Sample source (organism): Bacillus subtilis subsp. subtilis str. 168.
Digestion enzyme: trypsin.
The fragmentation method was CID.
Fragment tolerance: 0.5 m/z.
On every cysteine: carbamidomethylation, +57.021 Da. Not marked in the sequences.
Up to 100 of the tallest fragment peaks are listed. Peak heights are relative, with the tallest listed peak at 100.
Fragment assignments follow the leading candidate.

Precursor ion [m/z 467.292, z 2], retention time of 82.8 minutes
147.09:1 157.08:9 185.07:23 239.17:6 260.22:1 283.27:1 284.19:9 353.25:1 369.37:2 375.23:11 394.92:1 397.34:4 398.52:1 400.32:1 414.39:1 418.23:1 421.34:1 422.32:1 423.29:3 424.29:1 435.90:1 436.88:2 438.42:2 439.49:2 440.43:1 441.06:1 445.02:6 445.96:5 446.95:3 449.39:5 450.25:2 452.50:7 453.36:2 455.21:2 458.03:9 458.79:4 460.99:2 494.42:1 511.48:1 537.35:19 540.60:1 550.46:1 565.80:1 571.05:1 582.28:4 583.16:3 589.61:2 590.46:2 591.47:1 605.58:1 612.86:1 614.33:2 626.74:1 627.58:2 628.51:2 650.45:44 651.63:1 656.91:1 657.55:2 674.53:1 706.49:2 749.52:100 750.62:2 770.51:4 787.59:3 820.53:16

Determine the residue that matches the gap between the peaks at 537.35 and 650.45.
A gap of 113.10 fits leucine or isoleucine (L/I), residue mass 113.08.

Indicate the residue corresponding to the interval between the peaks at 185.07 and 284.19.
The peaks are 99.12 apart, matching valine (V) with residue mass 99.07.

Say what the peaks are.
423.29 y3 +YLK, 537.35 y4 +N, 650.45 y5 +L, 749.52 y6 +V, 375.23 y6(2+), 820.53 y7 +A, 185.07 b2 +LA, 284.19 b3 +V, 397.34 b4 +L, 787.59 b7 +NYL, 770.51 b7-17, 157.08 a2, 398.52 b4 iso1, 424.29 y3 iso1, 651.63 y5 iso1, 750.62 y6 iso1

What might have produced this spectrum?
LAVLNYLK (99%)

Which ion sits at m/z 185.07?
m/z 185.07 is labelled b2, which refers to the first 2 residues (LA), charge 1+.

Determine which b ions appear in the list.
b2, b3, b4 and b7.